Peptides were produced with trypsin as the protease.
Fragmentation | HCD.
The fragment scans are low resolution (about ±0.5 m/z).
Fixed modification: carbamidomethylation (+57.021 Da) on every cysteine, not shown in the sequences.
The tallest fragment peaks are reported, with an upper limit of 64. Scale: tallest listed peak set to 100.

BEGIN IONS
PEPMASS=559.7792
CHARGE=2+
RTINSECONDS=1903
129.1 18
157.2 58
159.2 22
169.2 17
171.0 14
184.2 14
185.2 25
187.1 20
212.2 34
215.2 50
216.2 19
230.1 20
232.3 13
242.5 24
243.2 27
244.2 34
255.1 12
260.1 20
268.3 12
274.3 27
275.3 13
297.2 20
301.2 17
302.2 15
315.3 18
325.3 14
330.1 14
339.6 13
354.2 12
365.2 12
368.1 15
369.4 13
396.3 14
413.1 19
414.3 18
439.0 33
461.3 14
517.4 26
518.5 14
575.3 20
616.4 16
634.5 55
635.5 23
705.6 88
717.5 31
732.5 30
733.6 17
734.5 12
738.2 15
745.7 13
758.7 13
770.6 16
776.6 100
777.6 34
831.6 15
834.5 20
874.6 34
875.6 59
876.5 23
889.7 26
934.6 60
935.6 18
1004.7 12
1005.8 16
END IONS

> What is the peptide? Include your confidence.
ALGCTVSDAPK
Conf.: 99%

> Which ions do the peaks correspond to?
244.2 y_2, 315.3 y_3, 517.4 y_5, 616.4 y_6, 717.5 y_7, 934.6 y_9, 185.2 b_2, 875.6 b_9, 129.1 y_1-H2O, 157.2 a_2, 876.5 b_9 iso1, 935.6 y_9 iso1

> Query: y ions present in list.
y2, y3, y5, y6, y7 and y9.

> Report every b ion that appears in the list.
b2 and b9.

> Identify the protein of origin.
Copper amine oxidase-like N-terminal domain-containing protein (DR_1699, Q9RTQ7), residues 234 to 244.

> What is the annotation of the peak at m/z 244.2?
m/z 244.2 is identified as y_2, representing the last 2 residues (PK), charge 1+.